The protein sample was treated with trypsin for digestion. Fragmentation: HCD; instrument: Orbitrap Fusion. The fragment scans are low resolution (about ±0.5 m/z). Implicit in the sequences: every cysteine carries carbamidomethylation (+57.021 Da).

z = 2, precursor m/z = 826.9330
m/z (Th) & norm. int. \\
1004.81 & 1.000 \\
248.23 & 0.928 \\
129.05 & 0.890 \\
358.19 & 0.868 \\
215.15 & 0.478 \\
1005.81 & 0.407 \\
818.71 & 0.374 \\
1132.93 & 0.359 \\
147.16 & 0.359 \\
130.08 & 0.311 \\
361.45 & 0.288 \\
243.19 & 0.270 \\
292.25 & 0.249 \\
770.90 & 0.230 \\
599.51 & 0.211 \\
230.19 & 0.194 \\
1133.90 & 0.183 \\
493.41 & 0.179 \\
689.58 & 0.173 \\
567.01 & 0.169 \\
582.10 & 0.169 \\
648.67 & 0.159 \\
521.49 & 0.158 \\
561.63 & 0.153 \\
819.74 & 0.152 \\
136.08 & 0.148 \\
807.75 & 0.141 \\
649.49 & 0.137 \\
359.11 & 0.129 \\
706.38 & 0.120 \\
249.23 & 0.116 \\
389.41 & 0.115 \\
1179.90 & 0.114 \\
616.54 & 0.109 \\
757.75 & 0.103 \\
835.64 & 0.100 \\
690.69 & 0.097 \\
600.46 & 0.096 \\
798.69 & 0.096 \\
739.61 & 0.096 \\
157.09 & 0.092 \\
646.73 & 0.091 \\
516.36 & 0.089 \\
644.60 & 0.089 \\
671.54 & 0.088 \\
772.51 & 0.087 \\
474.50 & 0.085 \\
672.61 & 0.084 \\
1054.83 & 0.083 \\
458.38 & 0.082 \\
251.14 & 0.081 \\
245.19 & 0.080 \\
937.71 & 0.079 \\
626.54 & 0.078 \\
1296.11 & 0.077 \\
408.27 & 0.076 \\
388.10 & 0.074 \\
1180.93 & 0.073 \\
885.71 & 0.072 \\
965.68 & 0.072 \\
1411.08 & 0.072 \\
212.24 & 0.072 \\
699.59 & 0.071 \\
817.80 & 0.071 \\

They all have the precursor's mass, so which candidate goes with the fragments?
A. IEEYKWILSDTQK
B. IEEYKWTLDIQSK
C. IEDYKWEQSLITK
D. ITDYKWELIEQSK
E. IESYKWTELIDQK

Answer: C, IEDYKWEQSLITK. Compare the matched b and y ions: 5 for A, 4 for B, 20 for C, 8 for D and 8 for E.

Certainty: 99%
What each peak is: 136.08 Imm-Y, 147.16 y1, 215.15 a2, 243.19 b2, 248.23 y2, 358.19 b3, 359.11 b3 iso1, 361.45 y3, 474.50 y4, 493.41 a4, 521.49 b4, 561.63 y5, 567.01 y9 2+, 648.67 y10 2+, 671.54 y6-H2O, 689.58 y6, 690.69 y6 iso1, 818.71 y7, 819.74 y7 iso1, 835.64 b6, 1004.81 y8, 1005.81 y8 iso1, 1132.93 y9, 1133.90 y9 iso1, 1179.90 b9, 1180.93 b9 iso1, 1296.11 y10, 1411.08 y11